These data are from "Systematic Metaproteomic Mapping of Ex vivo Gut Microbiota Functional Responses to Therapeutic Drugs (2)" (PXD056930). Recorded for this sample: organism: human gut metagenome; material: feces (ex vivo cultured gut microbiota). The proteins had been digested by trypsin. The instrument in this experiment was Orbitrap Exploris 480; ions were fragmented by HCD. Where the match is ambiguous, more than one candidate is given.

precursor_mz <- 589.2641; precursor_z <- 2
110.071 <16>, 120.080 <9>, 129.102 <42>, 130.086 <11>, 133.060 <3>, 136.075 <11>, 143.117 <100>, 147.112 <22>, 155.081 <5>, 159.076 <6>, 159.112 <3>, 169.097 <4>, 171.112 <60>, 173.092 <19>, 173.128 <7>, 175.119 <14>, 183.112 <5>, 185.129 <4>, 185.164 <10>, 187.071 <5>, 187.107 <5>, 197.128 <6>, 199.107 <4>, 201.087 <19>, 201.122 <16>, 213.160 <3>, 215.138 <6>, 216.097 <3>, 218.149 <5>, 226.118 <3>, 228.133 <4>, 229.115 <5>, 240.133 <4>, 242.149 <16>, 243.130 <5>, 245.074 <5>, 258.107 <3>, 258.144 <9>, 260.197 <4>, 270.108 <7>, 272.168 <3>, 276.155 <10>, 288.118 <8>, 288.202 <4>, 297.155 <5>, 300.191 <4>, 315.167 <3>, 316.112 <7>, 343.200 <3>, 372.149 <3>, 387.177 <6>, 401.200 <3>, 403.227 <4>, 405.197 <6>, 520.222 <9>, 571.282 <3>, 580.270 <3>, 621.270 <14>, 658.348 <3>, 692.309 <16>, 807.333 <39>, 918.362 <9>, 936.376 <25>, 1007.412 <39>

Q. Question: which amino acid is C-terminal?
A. It is lysine (K).

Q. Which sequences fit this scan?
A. GLAEDATDEEK [firm, 99%]

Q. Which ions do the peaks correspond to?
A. 147.112: y1, 276.155: y2, 405.197: y3, 520.222: y4, 621.270: y5, 692.309: y6, 807.333: y7, 936.376: y8, 1007.412: y9, 171.112: b2, 242.149: b3, 129.102: y1-H2O, 130.086: y1-NH3, 258.144: y2-H2O, 918.362: y8-H2O, 143.117: a2, 155.081: internal AT-H2O, 159.076: internal DA-CO, 173.092: internal AT, 185.129: internal LA, 187.071: internal DA, 201.087: internal AE, 245.074: internal ED, 270.108: internal DAT-H2O, 288.118: internal DAT, 316.112: internal AED

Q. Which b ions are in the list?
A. b2 and b3.